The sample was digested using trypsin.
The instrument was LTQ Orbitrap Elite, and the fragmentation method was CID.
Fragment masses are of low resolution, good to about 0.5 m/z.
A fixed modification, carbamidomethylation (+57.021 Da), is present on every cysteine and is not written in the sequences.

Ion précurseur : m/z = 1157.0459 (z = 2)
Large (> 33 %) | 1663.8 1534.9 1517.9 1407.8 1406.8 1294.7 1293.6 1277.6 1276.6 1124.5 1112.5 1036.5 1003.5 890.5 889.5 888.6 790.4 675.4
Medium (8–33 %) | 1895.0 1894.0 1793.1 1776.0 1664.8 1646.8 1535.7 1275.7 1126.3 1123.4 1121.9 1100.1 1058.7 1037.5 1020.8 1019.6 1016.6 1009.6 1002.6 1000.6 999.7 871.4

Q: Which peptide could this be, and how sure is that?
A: NGTFTEEQIQEFVDHFIMK (near certain)

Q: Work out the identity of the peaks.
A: [(1406.8, "y11"), (1036.5, "y8"), (889.5, "y7"), (1293.6, "y10"), (675.4, "y5"), (790.4, "y6"), (1663.8, "y13"), (1534.9, "y12"), (1407.8, "y11 isotope"), (1294.7, "y10 isotope"), (890.5, "y7 isotope"), (888.6, "b15++"), (1037.5, "y8 isotope"), (1100.1, "y18++"), (1535.7, "y12 isotope"), (1275.7, "y10-H2O"), (1646.8, "y13-NH3"), (1019.6, "y8-NH3"), (1664.8, "y13 isotope"), (1009.6, "b17-H2O++"), (1894.0, "y15"), (1895.0, "y15 isotope"), (1793.1, "y14"), (1002.6, "b9-H2O")]

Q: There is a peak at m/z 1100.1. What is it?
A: m/z: 1100.1 | Ion: y18++ | Description: the last 18 residues (GTFTEEQIQEFVDHFIMK), charge 2+

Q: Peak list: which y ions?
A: y5, y6, y7, y8, y10, y11, y12, y13, y14, y15 and y18.

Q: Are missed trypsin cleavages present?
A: Zero missed sites.